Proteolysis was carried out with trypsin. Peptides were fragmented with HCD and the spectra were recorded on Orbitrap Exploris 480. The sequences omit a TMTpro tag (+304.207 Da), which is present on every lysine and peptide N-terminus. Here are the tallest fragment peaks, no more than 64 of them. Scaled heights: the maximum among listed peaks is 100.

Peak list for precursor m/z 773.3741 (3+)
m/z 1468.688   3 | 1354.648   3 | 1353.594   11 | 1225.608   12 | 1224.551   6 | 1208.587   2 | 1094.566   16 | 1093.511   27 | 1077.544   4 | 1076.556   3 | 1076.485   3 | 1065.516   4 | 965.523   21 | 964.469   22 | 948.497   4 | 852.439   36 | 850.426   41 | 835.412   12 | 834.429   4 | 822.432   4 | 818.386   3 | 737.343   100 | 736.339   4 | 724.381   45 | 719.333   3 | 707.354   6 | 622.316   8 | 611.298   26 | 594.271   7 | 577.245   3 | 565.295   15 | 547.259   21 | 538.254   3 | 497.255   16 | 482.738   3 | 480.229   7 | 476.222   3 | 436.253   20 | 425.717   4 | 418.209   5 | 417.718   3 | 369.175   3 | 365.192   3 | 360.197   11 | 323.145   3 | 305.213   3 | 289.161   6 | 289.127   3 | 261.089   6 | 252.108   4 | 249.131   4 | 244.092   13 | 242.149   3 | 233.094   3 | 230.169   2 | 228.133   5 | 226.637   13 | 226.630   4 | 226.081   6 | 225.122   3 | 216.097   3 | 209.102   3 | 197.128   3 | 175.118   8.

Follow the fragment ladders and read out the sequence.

The precursor is at m/z 773.3741, its charge is 3+, and its neutral mass is 2317.100 Da.

Here is the y series, read from the C-terminus and starting from water plus a proton (19.018):
y1 175.118: +156.100 = R
y2 289.161: +114.043 = N
y3 360.197: +71.036 = A
y4 497.255: +137.058 = H
y5 611.298: +114.043 = N
y6 724.381: +113.083 = L/I
y7 852.439: +128.058 = Q
y8 965.523: +113.084 = L/I
y9 1094.566: +129.043 = E
y10 1225.608: +131.042 = M
y11 1354.648: +129.040 = E
y12 1468.688: +114.040 = N
Delta (MH+ - last y): 849.42 = a gap, not read here

b series, read from the N-terminus, starting from a proton (1.007):
b1 436.253: +435.246 = M with the terminal +304.21
b2 565.295: +129.042 = E
b3 622.316: +57.021 = G
b4 737.343: +115.027 = D
b5 850.426: +113.083 = L/I
b6 964.469: +114.043 = N
b7 1093.511: +129.042 = E
b8 1224.551: +131.040 = M
b9 1353.594: +129.043 = E

Record: peptide MEGDLNEMEIQLNHANR, matched; mass 2317.112 Da, calculated. The ladders do not distinguish L from I.

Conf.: 0.99
Ion assignments: 175.118 (y1) | 209.102 (internal-HA) | 216.097 (internal-NE-CO) | 226.081 (internal-NE-H2O) | 228.133 (internal-LN) | 233.094 (internal-EM-CO) | 242.149 (internal-IQ) | 244.092 (internal-NE) | 249.131 (y4^2+) | 252.108 (internal-NH) | 261.089 (internal-EM) | 289.161 (y2) | 305.213 (cleaved tag) | 323.145 (internal-NHA) | 360.197 (y3) | 365.192 (internal-LNH) | 418.209 (y7-NH3^2+) | 436.253 (b1) | 480.229 (y4-NH3) | 497.255 (y4) | 565.295 (b2) | 594.271 (y5-NH3) | 611.298 (y5) | 622.316 (b3) | 707.354 (y6-NH3) | 719.333 (b4-H2O) | 724.381 (y6) | 737.343 (b4) | 822.432 (a5) | 835.412 (y7-NH3) | 850.426 (b5) | 852.439 (y7) | 948.497 (y8-NH3) | 964.469 (b6) | 965.523 (y8) | 1065.516 (a7) | 1076.485 (b7-NH3) | 1076.556 (y9-H2O) | 1077.544 (y9-NH3) | 1093.511 (b7) | 1094.566 (y9) | 1208.587 (y10-NH3) | 1224.551 (b8) | 1225.608 (y10) | 1353.594 (b9) | 1354.648 (y11) | 1468.688 (y12)